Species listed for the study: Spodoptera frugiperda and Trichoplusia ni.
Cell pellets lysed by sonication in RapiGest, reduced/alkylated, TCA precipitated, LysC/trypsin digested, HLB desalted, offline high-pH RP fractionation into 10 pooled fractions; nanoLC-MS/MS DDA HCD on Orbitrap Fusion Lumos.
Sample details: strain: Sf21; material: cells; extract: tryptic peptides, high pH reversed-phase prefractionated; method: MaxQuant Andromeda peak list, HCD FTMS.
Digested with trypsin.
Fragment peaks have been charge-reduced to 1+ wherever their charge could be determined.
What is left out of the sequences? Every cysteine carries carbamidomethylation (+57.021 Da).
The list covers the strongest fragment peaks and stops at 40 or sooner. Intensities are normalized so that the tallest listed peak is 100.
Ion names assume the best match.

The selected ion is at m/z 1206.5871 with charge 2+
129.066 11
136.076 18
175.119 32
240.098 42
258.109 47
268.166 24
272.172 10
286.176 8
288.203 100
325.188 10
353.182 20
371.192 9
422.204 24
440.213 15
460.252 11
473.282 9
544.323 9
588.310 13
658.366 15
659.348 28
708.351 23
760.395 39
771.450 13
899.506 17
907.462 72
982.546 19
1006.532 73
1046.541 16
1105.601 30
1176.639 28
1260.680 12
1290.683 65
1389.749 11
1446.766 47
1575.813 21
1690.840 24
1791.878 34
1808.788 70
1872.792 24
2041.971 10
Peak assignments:
| m/z | ion |
|---|---|
| 136.076 | immonium Y |
| 175.119 | y1 |
| 240.098 | b2-H2O |
| 258.109 | b2 |
| 288.203 | y2 |
| 353.182 | b3-H2O |
| 371.192 | b3 |
| 440.213 | b4-H2O |
| 460.252 | y4 |
| 588.310 | y5 |
| 659.348 | y6 |
| 760.395 | y7 |
| 907.462 | y8 |
| 1006.532 | y9 |
| 1105.601 | y10 |
| 1176.639 | y11 |
| 1290.683 | y12 |
| 1389.749 | y13 |
| 1446.766 | y14 |
| 1575.813 | y15 |
| 1690.840 | y16 |
| 1791.878 | y17 |
| 2041.971 | y19 |
Likeliest peptide: EQLSYTDEGVNAVVFTAQGDLR
Confidence: secure, 99%
PTMs: none
Chemical formula: C104H162N28O38
Monoisotopic mass: 2411.1605 Da
Precursor mass error: -0.3 ppm
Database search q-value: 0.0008
Neutral mass: 2411.160 Da
Order not fixed by the main ion series: E1-Q2, S4-Y5, G19-D20